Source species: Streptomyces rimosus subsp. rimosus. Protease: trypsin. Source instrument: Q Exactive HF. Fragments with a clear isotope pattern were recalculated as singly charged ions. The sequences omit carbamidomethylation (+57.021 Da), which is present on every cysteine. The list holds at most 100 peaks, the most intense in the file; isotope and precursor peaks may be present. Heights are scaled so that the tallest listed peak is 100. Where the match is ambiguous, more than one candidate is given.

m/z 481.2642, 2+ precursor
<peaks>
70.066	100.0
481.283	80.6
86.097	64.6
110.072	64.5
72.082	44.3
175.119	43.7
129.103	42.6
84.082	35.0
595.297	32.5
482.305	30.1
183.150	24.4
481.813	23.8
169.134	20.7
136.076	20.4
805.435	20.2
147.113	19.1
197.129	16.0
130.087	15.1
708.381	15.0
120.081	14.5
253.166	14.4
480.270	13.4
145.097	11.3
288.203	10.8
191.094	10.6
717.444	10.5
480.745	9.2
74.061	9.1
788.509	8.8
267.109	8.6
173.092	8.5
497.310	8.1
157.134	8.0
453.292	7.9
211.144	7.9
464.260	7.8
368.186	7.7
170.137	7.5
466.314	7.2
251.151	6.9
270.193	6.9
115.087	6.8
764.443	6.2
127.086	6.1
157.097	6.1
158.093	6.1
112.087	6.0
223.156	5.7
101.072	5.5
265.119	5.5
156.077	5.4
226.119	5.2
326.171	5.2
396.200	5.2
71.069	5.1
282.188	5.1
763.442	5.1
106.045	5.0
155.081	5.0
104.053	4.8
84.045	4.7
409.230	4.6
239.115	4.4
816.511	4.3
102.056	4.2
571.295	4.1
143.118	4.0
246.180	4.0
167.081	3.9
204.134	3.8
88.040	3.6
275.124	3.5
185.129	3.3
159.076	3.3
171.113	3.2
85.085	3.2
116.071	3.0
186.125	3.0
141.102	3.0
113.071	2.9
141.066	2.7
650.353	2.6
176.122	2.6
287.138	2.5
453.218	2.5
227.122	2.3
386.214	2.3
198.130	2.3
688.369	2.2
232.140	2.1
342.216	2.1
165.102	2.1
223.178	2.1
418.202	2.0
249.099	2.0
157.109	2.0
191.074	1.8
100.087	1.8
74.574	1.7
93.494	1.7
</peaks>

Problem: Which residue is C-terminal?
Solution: It is arginine (R).

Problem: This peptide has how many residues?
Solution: Number of residues: 9.

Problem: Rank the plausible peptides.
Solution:
1) GVPLDAPHR	98%

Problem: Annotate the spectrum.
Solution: imm P at 70.066, imm L/I at 86.097, imm H at 110.072, imm V at 72.082, y1 at 175.119, a2 at 129.103, y5 at 595.297, internal-PL-CO at 183.150, internal-VP-CO at 169.134, y7 at 805.435, internal-VP at 197.129, y6 at 708.381, internal-PL at 211.144, b2 at 157.097, y1-NH3 at 158.093, imm R-NH3 at 112.087, internal-PLD at 326.171, imm P+i at 71.069, y3 at 409.230, imm D at 88.040, b7 at 650.353, y1+i at 176.122, internal-VP+i at 198.130, y1-H2O at 157.109

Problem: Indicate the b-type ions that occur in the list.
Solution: b2 and b7.